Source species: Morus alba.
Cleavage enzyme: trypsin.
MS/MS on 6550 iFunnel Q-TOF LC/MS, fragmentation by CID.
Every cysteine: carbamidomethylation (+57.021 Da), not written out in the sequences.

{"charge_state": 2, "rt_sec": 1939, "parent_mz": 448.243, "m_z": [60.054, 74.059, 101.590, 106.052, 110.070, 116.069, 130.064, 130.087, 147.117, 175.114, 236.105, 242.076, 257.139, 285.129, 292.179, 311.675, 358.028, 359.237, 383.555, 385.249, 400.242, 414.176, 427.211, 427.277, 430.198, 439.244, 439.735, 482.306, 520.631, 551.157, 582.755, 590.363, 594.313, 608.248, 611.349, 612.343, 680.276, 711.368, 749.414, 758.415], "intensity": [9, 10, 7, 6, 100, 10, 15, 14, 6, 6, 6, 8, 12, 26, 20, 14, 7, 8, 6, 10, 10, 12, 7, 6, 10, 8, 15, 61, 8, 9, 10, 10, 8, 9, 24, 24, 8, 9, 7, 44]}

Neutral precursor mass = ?
The expression (m/z − 1.00728) × 2 evaluates to 894.471 Da.

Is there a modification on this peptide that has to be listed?
No reportable modification.

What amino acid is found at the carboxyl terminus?
Arginine (R).

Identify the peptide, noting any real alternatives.
- HFEPPLR | 95%

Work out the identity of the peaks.
110.070  imm(H)
482.306  y4
758.415  y6
285.129  b2
611.349  y5
439.735  precursor-17^2
414.176  b3
257.139  a2
385.249  y3
439.244  precursor-18^2
594.313  y5-17
175.114  y1

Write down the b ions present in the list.
b2 and b3.

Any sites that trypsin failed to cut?
No.

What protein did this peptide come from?
Hsp70-binding protein 1 (L484_009458, W9RWP5, Morus notabilis), residues 337 to 343.